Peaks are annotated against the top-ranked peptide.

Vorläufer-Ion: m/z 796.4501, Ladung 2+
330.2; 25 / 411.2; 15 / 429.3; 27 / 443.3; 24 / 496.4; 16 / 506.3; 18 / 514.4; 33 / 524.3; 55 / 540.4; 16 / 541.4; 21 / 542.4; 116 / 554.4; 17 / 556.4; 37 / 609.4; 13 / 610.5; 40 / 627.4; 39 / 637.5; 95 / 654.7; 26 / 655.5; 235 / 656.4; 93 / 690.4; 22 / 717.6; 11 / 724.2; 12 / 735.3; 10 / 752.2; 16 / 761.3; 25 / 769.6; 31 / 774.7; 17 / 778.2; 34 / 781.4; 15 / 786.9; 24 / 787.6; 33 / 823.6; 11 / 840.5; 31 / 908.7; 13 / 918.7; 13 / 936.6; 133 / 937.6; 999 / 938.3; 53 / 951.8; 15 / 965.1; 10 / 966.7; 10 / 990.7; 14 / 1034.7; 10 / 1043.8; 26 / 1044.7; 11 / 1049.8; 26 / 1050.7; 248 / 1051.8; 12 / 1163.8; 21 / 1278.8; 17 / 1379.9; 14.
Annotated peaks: 937.6 [y8]; 1050.7 [y9]; 655.5 [b6]; 936.6 [b9]; 542.4 [b5]; 637.5 [b6-H2O]; 656.4 [y5]; 627.4 [a6]; 514.4 [a5]; 787.6 [parent-H2O^2+]; 840.5 [y7]; 769.6 [y6]; 429.3 [b4]; 690.4 [y12^2+]; 541.4 [y4]; 1163.8 [y10]; 918.7 [b9-H2O]
Leading candidate: VLTDILPAIDNIER(+10), 0.99
Chemical formula: C64[13C]6H120N14[15N]4O23
Calculated monoisotopic mass: 1590.8856 Da
Precursor mass error: +0.0 ppm
Explained intensity: 76%
Cleavages seen: 8 of 13
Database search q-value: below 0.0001
Source protein: Protein GrpE (grpE, A6QHC4)
Residues: 106-119
Order not fixed by the main ion series: V1-L2, T3-D4, N11-R14

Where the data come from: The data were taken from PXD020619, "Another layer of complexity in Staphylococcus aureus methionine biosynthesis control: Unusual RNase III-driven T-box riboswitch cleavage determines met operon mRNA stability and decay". The sample was prepared from Staphylococcus aureus subsp. aureus str. Newman. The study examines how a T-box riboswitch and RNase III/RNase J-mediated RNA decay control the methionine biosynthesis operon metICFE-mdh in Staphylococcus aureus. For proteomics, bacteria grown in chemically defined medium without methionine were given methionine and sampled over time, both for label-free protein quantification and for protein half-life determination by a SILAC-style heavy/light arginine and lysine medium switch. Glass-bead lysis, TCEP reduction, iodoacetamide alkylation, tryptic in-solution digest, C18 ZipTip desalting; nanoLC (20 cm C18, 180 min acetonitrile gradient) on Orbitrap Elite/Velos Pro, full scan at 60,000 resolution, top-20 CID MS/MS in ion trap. Proteins were digested with trypsin. Spectra were acquired by CID fragmentation. Low-resolution MS/MS; allow 0.5 m/z on fragment masses.